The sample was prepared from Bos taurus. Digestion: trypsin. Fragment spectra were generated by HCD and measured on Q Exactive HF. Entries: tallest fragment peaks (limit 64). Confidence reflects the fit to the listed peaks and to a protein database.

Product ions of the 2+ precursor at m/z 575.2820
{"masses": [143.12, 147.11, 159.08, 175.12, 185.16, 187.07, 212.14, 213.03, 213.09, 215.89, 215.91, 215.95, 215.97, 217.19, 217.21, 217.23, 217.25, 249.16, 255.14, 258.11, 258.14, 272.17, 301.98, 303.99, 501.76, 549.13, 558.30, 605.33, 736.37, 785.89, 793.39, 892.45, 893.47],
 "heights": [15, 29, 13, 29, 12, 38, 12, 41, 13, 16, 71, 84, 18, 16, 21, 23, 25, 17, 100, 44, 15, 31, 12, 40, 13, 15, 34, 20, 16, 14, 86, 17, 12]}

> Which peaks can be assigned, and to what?
175.12	y1+
605.33	y5+
736.37	y6+
793.39	y7+
892.45	y8+
187.07	b2+
258.11	b3+
159.08	a2+

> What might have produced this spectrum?
- DAAVGMVTETR 99%